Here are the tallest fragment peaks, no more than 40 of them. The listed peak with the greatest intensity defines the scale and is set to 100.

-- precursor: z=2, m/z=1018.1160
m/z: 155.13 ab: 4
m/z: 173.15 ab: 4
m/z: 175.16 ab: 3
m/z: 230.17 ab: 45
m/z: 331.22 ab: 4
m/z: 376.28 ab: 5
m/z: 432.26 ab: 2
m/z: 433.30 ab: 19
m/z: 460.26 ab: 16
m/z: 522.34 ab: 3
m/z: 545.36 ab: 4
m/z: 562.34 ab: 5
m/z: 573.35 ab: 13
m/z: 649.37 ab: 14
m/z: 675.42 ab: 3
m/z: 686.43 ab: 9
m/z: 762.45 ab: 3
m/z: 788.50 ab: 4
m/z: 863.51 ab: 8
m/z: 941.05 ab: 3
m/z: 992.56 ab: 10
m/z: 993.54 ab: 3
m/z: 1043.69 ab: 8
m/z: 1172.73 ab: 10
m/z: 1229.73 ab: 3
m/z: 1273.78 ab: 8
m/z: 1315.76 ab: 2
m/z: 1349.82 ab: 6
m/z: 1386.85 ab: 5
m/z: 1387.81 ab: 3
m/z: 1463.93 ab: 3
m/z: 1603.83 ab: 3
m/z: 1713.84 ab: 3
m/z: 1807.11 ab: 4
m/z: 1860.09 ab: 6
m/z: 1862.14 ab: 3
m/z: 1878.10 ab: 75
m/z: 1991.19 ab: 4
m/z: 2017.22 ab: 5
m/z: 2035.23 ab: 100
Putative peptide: (+229.16)-TELLK(+229.16)ETISEGK(+229.16)
Confidence in the match: 99%
PTMs: a TMT 6/10/11-plex tag on the N-terminus, a TMT 6/10/11-plex tag on K5 and a TMT 6/10/11-plex tag on K12 | Intensity explained: 68% | Cleavages seen: 11 of 11 | Protein match: Myelin-oligodendrocyte glycoprotein (Mog, Q61885) | Position in protein: 97-108 | Organism: Mus musculus | Precursor neutral mass: 2034.217 Da | Order taken from the database: none
Fragment ions: 230.17 whole tag, 331.22 b1, 376.28 y1, 432.26 a2, 433.30 y2, 460.26 b2, 545.36 a3, 562.34 y3, 573.35 b3, 649.37 y4, 686.43 b4, 762.45 y5, 788.50 y10 2+, 863.51 y6, 992.56 y7, 1043.69 b5, 1172.73 b6, 1273.78 b7, 1349.82 y8, 1386.85 b8, 2035.23 precursor

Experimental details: The material is from Mus musculus. Experimental condition: material: brain myelin; mixed conditions: wild type and FA2H knockout at 6, 13 and 17 months. The proteins had been digested by trypsin. Instrument of acquisition: LTQ Orbitrap Velos. The peak lists were processed by MaxQuant, which moves fragments of known charge to their 1+ m/z.